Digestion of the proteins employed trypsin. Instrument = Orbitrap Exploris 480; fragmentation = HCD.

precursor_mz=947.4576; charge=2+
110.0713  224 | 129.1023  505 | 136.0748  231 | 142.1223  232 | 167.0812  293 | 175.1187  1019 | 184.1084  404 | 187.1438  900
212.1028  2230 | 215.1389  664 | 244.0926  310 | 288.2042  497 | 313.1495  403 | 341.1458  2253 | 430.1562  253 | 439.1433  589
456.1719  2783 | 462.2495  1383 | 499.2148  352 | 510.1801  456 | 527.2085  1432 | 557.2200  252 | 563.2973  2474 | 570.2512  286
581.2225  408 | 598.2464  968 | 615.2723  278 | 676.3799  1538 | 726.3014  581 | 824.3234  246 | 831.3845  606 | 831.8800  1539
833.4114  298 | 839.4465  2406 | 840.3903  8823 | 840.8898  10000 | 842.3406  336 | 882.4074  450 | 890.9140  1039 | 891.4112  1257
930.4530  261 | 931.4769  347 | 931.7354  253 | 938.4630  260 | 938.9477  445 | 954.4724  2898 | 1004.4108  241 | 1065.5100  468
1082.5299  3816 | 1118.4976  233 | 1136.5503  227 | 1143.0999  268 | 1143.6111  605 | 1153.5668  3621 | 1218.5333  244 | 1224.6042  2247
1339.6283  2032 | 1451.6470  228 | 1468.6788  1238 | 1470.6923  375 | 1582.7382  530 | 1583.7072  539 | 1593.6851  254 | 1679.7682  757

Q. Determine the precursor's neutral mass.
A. In daltons, 1892.901, from (m/z − 1.00728) × 2.

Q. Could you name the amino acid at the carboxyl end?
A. R, that is, arginine.

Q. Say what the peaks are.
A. 136.07 [immonium Y], 175.12 [y1], 184.11 [internal PN-CO], 187.14 [a2], 212.10 [internal PN], 215.14 [b2], 244.09 [internal NE], 288.20 [y2], 313.15 [internal TPN], 341.15 [internal PNE], 430.16 [internal NEDA], 456.17 [internal PNED], 462.25 [y3], 527.21 [internal PNEDA], 563.30 [y4], 598.25 [internal PNEDAA], 676.38 [y5], 831.38 [y14-H2O++], 831.88 [y14-NH3++], 839.45 [y6], 840.39 [y14++], 840.89 [y14++ iso1], 882.41 [y15-NH3++], 890.91 [y15++], 891.41 [y15++ iso1], 938.95 [parent-NH3++], 954.47 [y7], 1065.51 [y8-NH3], 1082.53 [y8], 1136.55 [y9-NH3], 1153.57 [y9], 1218.53 [b11], 1224.60 [y10], 1339.63 [y11], 1451.65 [y12-NH3], 1468.68 [y12], 1679.77 [y14]

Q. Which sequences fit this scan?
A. ITPNEDAAQDYLTC(+71.04)LR
Confidence: strong, 90%
Other contenders: n/a

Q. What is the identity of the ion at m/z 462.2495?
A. The ion y3 gives the peak at m/z 462.2495; it corresponds to the last 3 residues (CLR), charge 1+.

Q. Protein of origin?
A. Dihydroorotate dehydrogenase (quinone) (pyrD, B2UNA2), residues 149 to 164.